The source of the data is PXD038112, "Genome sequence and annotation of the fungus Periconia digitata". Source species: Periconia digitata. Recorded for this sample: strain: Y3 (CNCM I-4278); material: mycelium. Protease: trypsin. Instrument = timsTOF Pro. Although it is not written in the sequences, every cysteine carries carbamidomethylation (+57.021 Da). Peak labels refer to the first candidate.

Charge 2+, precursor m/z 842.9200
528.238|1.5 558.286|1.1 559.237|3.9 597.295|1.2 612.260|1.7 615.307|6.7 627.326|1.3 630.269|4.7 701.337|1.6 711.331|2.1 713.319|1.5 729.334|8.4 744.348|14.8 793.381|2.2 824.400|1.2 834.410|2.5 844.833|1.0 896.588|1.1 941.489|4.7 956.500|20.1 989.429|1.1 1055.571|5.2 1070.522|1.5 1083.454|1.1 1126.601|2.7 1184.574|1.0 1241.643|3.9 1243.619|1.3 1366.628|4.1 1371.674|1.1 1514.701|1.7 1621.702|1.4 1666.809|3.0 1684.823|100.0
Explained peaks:
y6 558.29
b6 559.24
y7-H2O 597.30
b7-H2O 612.26
y7 615.31
b7 630.27
b8-H2O 711.33
b8 729.33
y8 744.35
y17++ 793.38
b9-H2O 824.40
p-NH3++ 834.41
b10 941.49
y10 956.50
y11 1055.57
b11 1070.52
y12 1126.60
b13 1184.57
y13 1241.64
p 1684.82
Interpretation: VAGSEDAVLVEGGGPAEK, high
Modified residues: none | Precursor mass error: -3.6 ppm | Bonds covered: 9 of 17 | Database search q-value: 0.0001 | Protein: Translocation protein sec66 (PDIGIT_LOCUS2169, A0A9W4U505) | Protein positions: 211-228 | Organism: Periconia digitata | Observed mass: 1683.825 Da | Peptide ends: one end was not made by the enzyme | Order not shown by the fragments: A2-E5, L9-V10, G14-K18